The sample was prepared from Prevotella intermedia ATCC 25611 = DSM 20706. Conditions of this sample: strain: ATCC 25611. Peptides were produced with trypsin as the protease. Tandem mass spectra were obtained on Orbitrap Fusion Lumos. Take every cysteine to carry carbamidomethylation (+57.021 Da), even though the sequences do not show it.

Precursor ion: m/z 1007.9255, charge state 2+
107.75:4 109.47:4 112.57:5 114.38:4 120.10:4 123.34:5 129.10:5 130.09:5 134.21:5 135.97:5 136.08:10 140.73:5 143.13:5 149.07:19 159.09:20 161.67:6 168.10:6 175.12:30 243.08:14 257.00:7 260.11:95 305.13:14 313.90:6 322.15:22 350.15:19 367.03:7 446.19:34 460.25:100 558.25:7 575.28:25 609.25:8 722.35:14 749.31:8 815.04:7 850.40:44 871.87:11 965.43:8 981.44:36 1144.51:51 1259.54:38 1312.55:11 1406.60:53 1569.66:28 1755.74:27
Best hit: MQWYFDYMGAFDGLDR
Posterior probability: 0.99
Not ruled out: none in contention
PTMs: none
Chemical formula: C93H123N21O26S2
Bonds covered: 11 of 15
Neutral mass: 2013.836 Da
Order not fixed by the main ion series: M1-Q2, G9-A10, G13-D15
Assignments: 460.25 = y4; 260.11 = b2; 1406.60 = y12; 1144.51 = y10; 850.40 = y8; 1259.54 = y11; 981.44 = y9; 446.19 = b3; 175.12 = y1; 1569.66 = y13; 1755.74 = y14; 575.28 = y5; 322.15 = WY-28 internal; 159.09 = immonium W; 350.15 = WY internal; 722.35 = y6; 243.08 = b2-17; 136.08 = immonium Y; 609.25 = b4; 558.25 = y5-17